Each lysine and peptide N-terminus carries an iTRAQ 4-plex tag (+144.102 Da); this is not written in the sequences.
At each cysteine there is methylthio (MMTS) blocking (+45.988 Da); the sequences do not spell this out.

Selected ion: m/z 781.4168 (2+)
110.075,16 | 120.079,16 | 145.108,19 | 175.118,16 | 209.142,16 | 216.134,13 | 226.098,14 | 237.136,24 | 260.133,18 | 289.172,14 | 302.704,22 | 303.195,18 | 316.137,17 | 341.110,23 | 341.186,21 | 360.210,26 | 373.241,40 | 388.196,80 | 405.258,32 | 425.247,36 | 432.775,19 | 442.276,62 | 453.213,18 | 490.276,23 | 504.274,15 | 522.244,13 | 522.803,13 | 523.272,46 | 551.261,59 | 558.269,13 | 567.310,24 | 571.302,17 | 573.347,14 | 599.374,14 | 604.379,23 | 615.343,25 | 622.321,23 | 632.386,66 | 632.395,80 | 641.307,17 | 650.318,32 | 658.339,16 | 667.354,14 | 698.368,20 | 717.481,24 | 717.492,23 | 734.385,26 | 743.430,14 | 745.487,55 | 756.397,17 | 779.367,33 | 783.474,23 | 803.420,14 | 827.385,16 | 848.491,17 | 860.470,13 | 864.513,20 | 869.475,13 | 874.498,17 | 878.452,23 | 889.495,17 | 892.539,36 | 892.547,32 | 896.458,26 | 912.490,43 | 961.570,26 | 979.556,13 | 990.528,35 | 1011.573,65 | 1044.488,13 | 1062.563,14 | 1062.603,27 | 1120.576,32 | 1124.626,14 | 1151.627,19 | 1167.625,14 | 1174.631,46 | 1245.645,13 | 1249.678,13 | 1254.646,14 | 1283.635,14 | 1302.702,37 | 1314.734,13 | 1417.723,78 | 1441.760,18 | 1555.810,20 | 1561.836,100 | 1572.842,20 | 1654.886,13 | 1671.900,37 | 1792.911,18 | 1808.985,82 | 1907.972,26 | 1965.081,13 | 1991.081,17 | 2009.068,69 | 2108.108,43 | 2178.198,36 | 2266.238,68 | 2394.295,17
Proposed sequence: DGAYVEVLEPGLR (confidence 0.99)
Modifications: only the fixed ones
Monoisotopic mass: 1560.8270 Da
Precursor mass error: -5.1 ppm
Matched intensity: 25%
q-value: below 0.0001
Organism: Acidithiobacillus ferrooxidans
Neutral mass: 1560.819 Da
Order not shown by the fragments: G2-A3, L8-E9, P10-L12
Annotated peaks: precursor 1561.836 | b3 388.196 | y9 1011.573 | y4 442.276 | b4 551.261 | y10 1174.631 | y12 1302.702 | y4-NH3 425.247 | b6 779.367 | b5 650.318 | b9 1120.576 | y7 783.474 | b7 878.452 | cleaved tag 145.108 | b1 260.133 | y1 175.118

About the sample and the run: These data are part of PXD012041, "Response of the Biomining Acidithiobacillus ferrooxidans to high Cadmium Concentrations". Organism(s): Acidithiobacillus ferrooxidans ATCC 53993. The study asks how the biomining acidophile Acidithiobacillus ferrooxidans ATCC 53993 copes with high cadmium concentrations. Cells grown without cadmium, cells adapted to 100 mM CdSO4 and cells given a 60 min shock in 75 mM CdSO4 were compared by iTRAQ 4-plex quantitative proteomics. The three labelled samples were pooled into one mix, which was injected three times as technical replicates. Recorded for this sample: strain: ATCC 53993; material: cells; itraq mix: control (114), adapted to 100 mM CdSO4 (115), 60 min shock in 75 mM CdSO4 (116). Protease for the digest: trypsin. Which instrument? TripleTOF 5600.